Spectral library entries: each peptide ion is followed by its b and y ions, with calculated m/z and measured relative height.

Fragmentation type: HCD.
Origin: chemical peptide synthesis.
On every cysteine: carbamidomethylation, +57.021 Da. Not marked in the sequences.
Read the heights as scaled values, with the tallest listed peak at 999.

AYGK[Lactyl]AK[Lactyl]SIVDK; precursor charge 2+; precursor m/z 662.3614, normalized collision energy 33
147.113 284 y1
235.108 292 b2
262.140 366 y2
292.129 58 b3
361.208 284 y3
416.742 13 y7²⁺
474.292 118 y4
492.245 103 b4
516.800 116 y8²⁺
545.311 56 y9²⁺
561.324 392 y5
563.282 29 b5
626.843 72 y10²⁺
761.440 414 y6
763.398 16 b6
832.477 999 y7
850.430 13 b7
1032.594 134 y8
1089.615 917 y9
1252.678 19 y10

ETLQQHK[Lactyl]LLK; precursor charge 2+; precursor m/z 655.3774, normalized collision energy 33
147.113 999 y1
231.098 492 b2
260.197 739 y2
344.182 71 b3
355.732 30 y5²⁺
373.281 316 y3
469.241 48 b7²⁺
472.240 74 b4
483.790 163 y7²⁺
540.332 532 y8²⁺
573.397 669 y4
590.856 283 y9²⁺
600.299 62 b5
710.456 961 y5
737.358 179 b6
838.515 798 y6
937.474 352 b7
966.573 679 y7
1050.558 369 b8
1079.657 462 y8
1163.642 200 b9
1180.705 38 y9

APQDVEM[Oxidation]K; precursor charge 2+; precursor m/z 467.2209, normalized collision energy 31
147.113 232 y1
169.097 219 b2
294.148 158 y2
297.156 22 b3
319.147 9 y5²⁺
412.183 28 b4
423.191 183 y3
431.702 999 y7²⁺
511.251 44 b5
522.259 77 y4
637.286 237 y5
640.294 13 b6
765.345 254 y6
862.398 35 y7

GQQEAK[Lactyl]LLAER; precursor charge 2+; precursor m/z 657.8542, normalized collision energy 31
175.119 684 y1
186.087 979 b2
304.162 271 y2
314.146 328 b3
375.199 888 y3
401.245 21 y6²⁺
436.764 32 y7²⁺
443.188 112 b4
488.283 723 y4
514.226 80 b5
565.314 44 y9²⁺
570.798 13 b10²⁺
601.367 739 y5
629.344 6 y10²⁺
714.342 32 b6
801.483 721 y6
827.426 44 b7
872.520 999 y7
940.510 34 b8
1001.563 957 y8
1011.547 5 b9
1129.621 736 y9
1140.589 6 b10